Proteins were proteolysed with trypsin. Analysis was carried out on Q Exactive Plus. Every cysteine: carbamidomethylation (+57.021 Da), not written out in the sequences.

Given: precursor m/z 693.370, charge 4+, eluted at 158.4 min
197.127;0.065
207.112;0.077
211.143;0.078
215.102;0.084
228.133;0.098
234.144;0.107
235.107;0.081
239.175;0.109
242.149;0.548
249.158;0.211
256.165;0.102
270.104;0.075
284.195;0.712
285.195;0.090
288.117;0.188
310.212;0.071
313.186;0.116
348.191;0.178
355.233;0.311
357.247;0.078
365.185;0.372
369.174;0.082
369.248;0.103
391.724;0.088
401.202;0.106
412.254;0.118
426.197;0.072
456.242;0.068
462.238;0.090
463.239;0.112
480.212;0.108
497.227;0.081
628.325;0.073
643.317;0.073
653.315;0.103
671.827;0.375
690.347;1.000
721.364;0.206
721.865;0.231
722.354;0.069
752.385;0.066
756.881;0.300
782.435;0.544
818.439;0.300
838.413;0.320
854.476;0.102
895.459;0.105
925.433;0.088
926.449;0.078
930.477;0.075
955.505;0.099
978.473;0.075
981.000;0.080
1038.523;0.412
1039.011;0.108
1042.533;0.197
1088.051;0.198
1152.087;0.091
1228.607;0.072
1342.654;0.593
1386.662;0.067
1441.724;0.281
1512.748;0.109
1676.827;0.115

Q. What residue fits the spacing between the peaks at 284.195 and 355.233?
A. Measured gap 71.038 versus residue mass 71.037: a match to alanine (A).

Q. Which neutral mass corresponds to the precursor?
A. It comes to 2769.451 Da, via (m/z − 1.00728) × 4.

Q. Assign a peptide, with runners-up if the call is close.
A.
- ALVALGAVDTALYAVGGWSHKPLDMSK - confident

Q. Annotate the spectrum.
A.
m/z 690.347: y6
m/z 284.195: b3
m/z 1342.654: y12
m/z 242.149: internal-ALG
m/z 1038.523: y19^2+
m/z 671.827: y12^2+
m/z 365.185: y3
m/z 838.413: y15^2+
m/z 355.233: b4
m/z 818.439: y7
m/z 756.881: y14^2+
m/z 1441.724: y13
m/z 721.865: y13^2+ isotope
m/z 721.364: y13^2+
m/z 1088.051: y20^2+
m/z 1042.533: y9
m/z 288.117: internal-DTA
m/z 348.191: internal-ALY
m/z 313.186: internal-ALGA
m/z 1512.748: y14
m/z 480.212: y4
m/z 234.144: y2
m/z 401.202: internal-DTAL
m/z 955.505: y8
m/z 228.133: internal-GAV
m/z 1152.087: y22^2+
m/z 215.102: internal-VD
m/z 235.107: internal-YA
m/z 981.000: y18^2+
m/z 211.143: internal-PL
m/z 207.112: internal-YA-28
m/z 930.477: y17^2+
m/z 643.317: y11^2+
m/z 1228.607: y10

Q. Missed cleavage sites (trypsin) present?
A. No missed cleavages.